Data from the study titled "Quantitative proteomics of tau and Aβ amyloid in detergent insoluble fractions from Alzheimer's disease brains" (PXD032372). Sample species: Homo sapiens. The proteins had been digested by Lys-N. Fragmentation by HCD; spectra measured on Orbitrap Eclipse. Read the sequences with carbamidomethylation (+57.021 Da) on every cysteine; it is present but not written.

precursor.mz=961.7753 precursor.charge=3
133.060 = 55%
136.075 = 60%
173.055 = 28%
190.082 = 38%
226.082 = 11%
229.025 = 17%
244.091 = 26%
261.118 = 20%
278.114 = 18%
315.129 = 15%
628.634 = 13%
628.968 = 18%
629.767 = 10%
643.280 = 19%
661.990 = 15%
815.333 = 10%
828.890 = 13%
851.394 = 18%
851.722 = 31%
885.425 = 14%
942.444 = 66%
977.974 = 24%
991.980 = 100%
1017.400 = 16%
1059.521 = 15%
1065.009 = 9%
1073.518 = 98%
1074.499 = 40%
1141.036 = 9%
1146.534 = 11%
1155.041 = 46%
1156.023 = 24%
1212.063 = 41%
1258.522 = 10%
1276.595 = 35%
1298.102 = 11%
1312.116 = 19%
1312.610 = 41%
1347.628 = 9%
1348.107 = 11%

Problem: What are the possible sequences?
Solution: PTGSYHGDSDLQLERINVYYNEAAGN
Conf.: 99%

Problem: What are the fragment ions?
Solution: 133.060 y_1, 136.075 immonium Y, 173.055 y_2-NH3, 190.082 y_2, 244.091 y_3-NH3, 261.118 y_3, 278.114 internal YN, 315.129 y_4-NH3, 629.767 b_12++, 643.280 b_6, 815.333 b_8, 828.890 b_15++, 885.425 b_16++, 942.444 b_17++, 991.980 b_18++, 1017.400 b_10, 1065.009 b_19-NH3++, 1073.518 b_19++, 1146.534 b_20-NH3++, 1155.041 b_20++, 1212.063 b_21++, 1258.522 b_12, 1276.595 b_22++, 1312.116 b_23++, 1312.610 b_23++ 13C, 1347.628 b_24++

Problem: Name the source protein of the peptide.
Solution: Tubulin beta-2A chain (TUBB2A, Q13885), residues 32 to 57.

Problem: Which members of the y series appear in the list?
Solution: y1, y2 and y3.

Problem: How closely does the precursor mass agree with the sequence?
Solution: That is an error of -2.3 ppm, since the calculated m/z is 961.7775.